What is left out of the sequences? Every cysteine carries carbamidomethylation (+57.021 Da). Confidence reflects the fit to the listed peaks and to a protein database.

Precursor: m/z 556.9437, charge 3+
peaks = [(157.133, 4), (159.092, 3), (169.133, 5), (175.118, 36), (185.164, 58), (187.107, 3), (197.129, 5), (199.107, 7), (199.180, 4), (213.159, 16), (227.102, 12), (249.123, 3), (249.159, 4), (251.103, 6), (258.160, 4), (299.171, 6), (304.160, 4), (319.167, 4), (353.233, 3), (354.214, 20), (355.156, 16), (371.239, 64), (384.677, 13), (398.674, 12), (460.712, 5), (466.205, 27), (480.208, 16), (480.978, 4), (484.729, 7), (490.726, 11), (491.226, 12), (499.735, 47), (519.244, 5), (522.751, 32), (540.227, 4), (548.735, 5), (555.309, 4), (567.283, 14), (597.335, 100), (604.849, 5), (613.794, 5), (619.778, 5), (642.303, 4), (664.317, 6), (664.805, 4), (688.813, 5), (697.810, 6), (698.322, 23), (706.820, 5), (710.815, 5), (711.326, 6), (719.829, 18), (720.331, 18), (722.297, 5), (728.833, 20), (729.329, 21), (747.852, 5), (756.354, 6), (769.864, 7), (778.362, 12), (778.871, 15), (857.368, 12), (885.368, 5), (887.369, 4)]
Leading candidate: LVETLDSYIPEPVR + a calcium ion in place of two protons (+37.947 Da) (site open)
Match confidence: strong
Competing matches: nothing close
From protein: Elongation factor Tu (tufA, P09591)
Location: 195-208
Explained peaks: 169.133 [int. PV-CO], 175.118 [y1], 185.164 [a2], 197.129 [int. PV], 199.107 [int. PE-CO], 213.159 [b2], 227.102 [int. PE], 251.103 [int. SY], 299.171 [y5^2+], 354.214 [y3-NH3], 371.239 [y3], 519.244 [y13^3+], 548.735 [y9-NH3^2+], 597.335 [y5], 613.794 [y10^2+], 664.317 [y11^2+], 719.829 [y12-H2O^2+], 720.331 [y12-H2O^2+ isotope], 728.833 [y12^2+], 729.329 [y12^2+ isotope], 778.362 [y13^2+]

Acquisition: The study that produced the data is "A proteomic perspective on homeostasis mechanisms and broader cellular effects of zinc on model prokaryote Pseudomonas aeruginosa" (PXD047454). Material from Pseudomonas aeruginosa PAO1 was analysed. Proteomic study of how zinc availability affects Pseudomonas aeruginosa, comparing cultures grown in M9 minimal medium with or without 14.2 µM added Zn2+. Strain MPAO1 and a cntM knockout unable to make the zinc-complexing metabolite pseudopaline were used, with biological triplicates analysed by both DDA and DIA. Experimental condition: material: cells; medium: M9 minimal medium; time: 16 h (mid-log phase). Protein digestion was performed with trypsin. Instrument: Q Exactive.